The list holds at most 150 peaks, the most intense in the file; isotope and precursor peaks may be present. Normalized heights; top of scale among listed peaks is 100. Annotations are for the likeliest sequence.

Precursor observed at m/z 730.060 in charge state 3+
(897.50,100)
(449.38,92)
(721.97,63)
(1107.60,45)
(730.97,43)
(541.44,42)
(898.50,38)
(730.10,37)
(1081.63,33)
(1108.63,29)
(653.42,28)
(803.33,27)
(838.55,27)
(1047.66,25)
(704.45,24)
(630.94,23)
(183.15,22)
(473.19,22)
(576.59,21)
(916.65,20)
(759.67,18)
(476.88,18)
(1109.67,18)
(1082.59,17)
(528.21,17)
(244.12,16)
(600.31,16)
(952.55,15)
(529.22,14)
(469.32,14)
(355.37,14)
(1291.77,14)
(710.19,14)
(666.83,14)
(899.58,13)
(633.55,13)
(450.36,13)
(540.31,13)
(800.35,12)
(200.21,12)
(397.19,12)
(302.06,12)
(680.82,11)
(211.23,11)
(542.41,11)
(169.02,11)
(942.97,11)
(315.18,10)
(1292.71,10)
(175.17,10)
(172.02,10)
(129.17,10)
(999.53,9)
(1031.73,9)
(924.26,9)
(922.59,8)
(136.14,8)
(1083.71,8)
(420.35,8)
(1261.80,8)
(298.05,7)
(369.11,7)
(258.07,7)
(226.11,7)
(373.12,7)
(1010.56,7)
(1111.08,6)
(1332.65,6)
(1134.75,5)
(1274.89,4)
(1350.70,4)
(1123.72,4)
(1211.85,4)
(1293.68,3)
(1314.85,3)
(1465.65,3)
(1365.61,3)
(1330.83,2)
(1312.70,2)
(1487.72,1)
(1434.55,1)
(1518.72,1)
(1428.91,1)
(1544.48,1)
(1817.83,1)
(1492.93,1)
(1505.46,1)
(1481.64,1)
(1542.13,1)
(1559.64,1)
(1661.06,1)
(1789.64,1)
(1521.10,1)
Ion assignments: 129.17 = a1, 175.17 = y1, 449.38 = y8++, 469.32 = b4, 476.88 = b9++, 540.31 = b5, 541.44 = b10++, 600.31 = y5, 653.42 = b6, 666.83 = y12-H2O++, 800.35 = y7, 838.55 = b8, 897.50 = y8, 898.50 = y8 iso1, 952.55 = b9 or y18++, 1010.56 = y9, 1081.63 = b10, 1082.59 = b10 iso1, 1107.60 = y10, 1108.63 = y10 iso1, 1291.77 = b12, 1292.71 = b12 iso1, 1332.65 = y12-H2O, 1350.70 = y12
Proposed peptide: RQLAALGQNEPLPAEAPWAR
Conf.: 99%
Modifications: none | Share of listed intensity explained: 45% | Backbone bonds with an ion: 11 of 19 | Protein's organism: Mus musculus

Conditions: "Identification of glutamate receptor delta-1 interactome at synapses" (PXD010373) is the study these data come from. Taxon: Mus musculus. The protease used was trypsin. The instrument was Orbitrap Fusion Lumos, and the fragmentation method was HCD. Fragment masses are of low resolution, good to about 0.5 m/z.